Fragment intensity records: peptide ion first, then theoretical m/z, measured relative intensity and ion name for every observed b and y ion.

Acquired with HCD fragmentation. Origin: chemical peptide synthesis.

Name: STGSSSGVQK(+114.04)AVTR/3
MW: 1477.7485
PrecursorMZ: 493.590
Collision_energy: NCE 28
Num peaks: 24
175.119 8 y1
189.087 33 b2
246.108 1 b3
276.167 15 y2
333.140 1 b4
344.709 7 y5++
375.235 15 y3
408.738 7 y6++
446.272 30 y4
458.272 2 y7++
486.783 6 y8++
517.249 1 b10++
530.299 21 y9++
573.815 18 y10++
617.331 21 y11++
645.842 100 y12++
688.410 21 y5
696.365 7 y13++
791.353 2 b9
816.469 25 y6
915.537 3 y7
972.559 11 y8
1059.591 4 y9
1146.623 1 y10

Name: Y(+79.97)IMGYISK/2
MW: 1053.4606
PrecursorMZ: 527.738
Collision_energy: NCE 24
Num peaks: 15
147.113 5 y1
234.145 14 y2
347.229 11 y3
349.681 1 y6++
357.121 49 b2
406.223 2 y7++
488.161 7 b3
510.292 5 y4
545.183 3 b4
567.314 55 y5
698.354 100 y6
708.246 6 b5
811.438 4 y7
821.330 3 b6
908.362 1 b7

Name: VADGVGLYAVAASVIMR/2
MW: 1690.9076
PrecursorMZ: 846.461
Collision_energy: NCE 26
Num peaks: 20
171.113 3 b2
175.119 5 y1
286.140 3 b3
306.159 5 y2
343.161 28 b4
419.243 5 y3
442.230 30 b5
499.251 5 b6
518.312 3 y4
605.344 14 y5
612.335 25 b7
676.381 29 y6
747.418 64 y7
775.398 23 b8
796.927 4 y16++
917.524 80 y9
945.504 11 b10
1080.587 93 y10
1193.671 13 y11
1250.693 100 y12

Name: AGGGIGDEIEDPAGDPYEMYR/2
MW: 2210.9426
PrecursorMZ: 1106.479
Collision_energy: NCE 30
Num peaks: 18
175.119 4 y1
243.109 13 b4
338.182 5 y2
356.193 4 b5
413.214 3 b6
469.223 12 y3
528.241 4 b7
657.284 11 b8
770.368 7 b9
858.381 100 y6
973.408 5 y7
1014.437 8 b11
1030.430 16 y8
1101.467 4 y9
1198.520 82 y10
1313.547 15 y11
1442.589 21 y12
1555.673 4 y13

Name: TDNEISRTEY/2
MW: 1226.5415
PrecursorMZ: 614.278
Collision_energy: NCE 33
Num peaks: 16
182.081 25 y1
217.082 36 b2
331.125 16 b3
412.171 2 y3
460.167 22 b4
506.241 2 y8++
568.273 14 y4
573.251 2 b5
655.305 100 y5
768.389 74 y6
816.385 5 b7
897.431 29 y7
917.432 3 b8
1011.474 38 y8
1046.475 7 b9
1126.501 8 y9

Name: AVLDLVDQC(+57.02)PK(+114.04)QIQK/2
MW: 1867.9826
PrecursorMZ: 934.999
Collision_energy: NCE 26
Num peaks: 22
147.113 7 y1
171.113 15 b2
275.171 21 y2
388.255 13 y3
399.224 40 b4
512.308 50 b5
516.314 10 y4
611.376 21 b6
629.814 9 y9++
726.403 13 b7
735.890 15 y11++
758.452 8 y5
793.404 25 y12++
849.946 29 y13++
854.462 10 b8
855.505 64 y6
1014.492 13 b9
1015.535 52 y7
1143.594 29 y8
1258.621 100 y9
1357.689 43 y10
1470.773 9 y11

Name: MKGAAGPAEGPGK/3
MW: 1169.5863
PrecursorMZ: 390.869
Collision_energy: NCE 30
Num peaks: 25
147.113 16 y1
151.097 3 y3++
179.608 2 y4++
204.134 18 y2
258.634 2 b6++
260.143 5 b2
301.187 46 y3
307.160 11 b7++
317.164 4 b3
328.174 60 y7++
356.685 5 y8++
358.208 89 y4
388.201 4 b4
407.200 2 b9++
459.238 5 b5
487.251 57 y5
516.260 100 b6
520.280 9 y12++
558.288 90 y6
613.313 2 b7
655.341 18 y7
684.350 12 b8
712.362 7 y8
783.400 3 y9
911.458 2 y11